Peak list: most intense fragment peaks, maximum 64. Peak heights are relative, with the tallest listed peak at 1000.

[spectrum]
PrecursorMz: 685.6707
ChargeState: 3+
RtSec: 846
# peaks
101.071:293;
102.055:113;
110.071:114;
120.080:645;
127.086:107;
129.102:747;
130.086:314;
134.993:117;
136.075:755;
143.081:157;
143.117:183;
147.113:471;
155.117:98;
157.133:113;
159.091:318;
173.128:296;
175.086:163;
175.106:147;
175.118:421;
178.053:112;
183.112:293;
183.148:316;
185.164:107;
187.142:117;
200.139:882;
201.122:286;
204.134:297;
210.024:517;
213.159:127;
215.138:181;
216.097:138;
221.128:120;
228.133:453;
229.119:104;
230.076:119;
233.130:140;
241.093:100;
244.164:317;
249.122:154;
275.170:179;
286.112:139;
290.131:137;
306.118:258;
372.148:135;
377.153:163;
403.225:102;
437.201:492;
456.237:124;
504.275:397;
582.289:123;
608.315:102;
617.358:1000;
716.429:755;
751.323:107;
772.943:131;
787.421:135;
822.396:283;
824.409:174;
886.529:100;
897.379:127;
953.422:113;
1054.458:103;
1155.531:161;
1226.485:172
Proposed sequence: AANDPIDENDNGLVLTQAGK (99%)
Modifications: none
Formula: C85H139N25O34
Calculated monoisotopic mass: 2053.9916 Da
Matched intensity: 33%
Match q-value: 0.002
Precursor neutral mass: 2053.990 Da
Fragment assignments: y6 at 617.358; y7 at 716.429; y1-H2O at 129.102; y1 at 147.113; y5 at 504.275; y1-NH3 at 130.086; y2 at 204.134; Q immonium at 101.071; y3 at 275.170; b12 at 1226.485; b2 at 143.081; b4 at 372.148; b6 at 582.289; E immonium at 102.055; y4 at 403.225; y9 at 886.529

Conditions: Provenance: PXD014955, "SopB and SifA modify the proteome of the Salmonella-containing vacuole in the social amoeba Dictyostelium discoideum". Organisms in this study: Dictyostelium discoideum and Salmonella enterica subsp. enterica serovar Typhimurium str. 14028S. Experimental condition: fraction: gel slice 5. Proteins were cut into peptides with trypsin. Instrument: Q Exactive; fragmentation: HCD.